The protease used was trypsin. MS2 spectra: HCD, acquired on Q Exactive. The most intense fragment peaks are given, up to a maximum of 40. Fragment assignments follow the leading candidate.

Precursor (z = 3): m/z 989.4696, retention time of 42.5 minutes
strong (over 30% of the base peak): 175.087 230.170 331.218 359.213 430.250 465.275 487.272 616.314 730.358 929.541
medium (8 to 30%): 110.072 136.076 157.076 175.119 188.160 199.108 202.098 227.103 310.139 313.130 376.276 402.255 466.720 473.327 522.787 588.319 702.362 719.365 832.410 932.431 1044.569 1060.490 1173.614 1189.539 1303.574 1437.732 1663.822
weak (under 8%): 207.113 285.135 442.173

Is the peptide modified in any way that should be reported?
Affirmative: a TMT 6/10/11-plex tag on the N-terminus, oxidation on W6 and a TMT 6/10/11-plex tag on K19.

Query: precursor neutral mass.
2965.387 Da, which is the difference m/z − 1.00728 multiplied by 3.

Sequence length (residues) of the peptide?
Length: 20 residues.

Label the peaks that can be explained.
175.12 (y1 +R), 929.54 (y5), 465.28 (y5(2+)), 1044.57 (y6 +D), 522.79 (y6(2+)), 1173.61 (y7 +E), 1437.73 (y9 +TY), 719.37 (y9(2+)), 1663.82 (y11 +PE), 832.41 (y11(2+)), 359.21 (b1 +[+229.1629]-E), 430.25 (b2 +A), 487.27 (b3 +G), 616.31 (b4 +E), 730.36 (b5 +N), 932.43 (b6 +W[+15.9949]), 1060.49 (b7 +Q), 1189.54 (b8 +E), 1303.57 (b9 +N), 331.22 (a1), 402.26 (a2), 588.32 (a4), 702.36 (a5), 199.11 (int(PE-CO)), 227.10 (int(PE)), 136.08 (imm. Y), 230.17 (tag ion)

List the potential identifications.
[+229.1629]-EAGENW[+15.9949]QENPETYEDSFYK[+229.1629]R - probable

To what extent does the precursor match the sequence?
Compared with the calculated m/z (989.4663), the error amounts to +3.3 ppm.

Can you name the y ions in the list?
y1, y5, y6, y7, y9 and y11.

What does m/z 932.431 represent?
The m/z 932.431 peak is b6, meaning the first 6 residues (EAGENW), charge 1+.

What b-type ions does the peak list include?
b1, b2, b3, b4, b5, b6, b7, b8 and b9.